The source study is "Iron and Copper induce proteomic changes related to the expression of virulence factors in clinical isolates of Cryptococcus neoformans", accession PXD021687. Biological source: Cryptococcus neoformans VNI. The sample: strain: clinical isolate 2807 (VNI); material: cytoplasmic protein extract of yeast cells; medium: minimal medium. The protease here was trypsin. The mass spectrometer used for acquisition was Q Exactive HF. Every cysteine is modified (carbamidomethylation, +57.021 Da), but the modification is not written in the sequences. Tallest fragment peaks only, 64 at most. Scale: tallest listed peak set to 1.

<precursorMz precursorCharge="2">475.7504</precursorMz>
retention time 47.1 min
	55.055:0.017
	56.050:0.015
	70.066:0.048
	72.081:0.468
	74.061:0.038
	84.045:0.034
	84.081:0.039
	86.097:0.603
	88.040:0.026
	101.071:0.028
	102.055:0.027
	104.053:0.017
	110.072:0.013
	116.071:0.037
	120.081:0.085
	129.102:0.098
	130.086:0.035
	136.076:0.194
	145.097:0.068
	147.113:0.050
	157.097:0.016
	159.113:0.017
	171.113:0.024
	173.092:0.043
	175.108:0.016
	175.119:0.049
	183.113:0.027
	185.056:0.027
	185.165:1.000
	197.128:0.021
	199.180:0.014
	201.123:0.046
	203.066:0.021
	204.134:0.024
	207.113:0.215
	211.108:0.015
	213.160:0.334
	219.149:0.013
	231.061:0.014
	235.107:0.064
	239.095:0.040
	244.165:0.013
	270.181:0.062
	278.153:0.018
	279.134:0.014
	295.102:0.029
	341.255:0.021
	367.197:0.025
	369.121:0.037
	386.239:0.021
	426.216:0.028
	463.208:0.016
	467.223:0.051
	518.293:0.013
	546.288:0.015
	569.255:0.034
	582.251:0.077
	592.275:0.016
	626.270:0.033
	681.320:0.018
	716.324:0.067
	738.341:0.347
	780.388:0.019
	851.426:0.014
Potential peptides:
1) VIGVDYER (very high)
Modifications: none | Formula: C42H67N11O14 | Calculated monoisotopic mass: 949.4869 Da | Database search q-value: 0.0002 | Protein: fumarate reductase (NADH) (CNAG_07862, J9VYC0) | Taxon: Cryptococcus neoformans | Measured neutral mass: 949.486 Da | Order not fixed by the main ion series: Y6-E7
Assignments:
a2	185.165
immonium L/I	86.097
immonium V	72.081
y6	738.341
b2	213.160
immonium Y	136.076
int(GV-CO)	129.102
y4	582.251
b3	270.181
y3	467.223
y1	175.119
immonium E-H2O	84.045
y7(2+)	426.216
immonium E	102.055
immonium D	88.040
int(IG)	171.113
y5	681.320
int(GV)	157.097
y7	851.426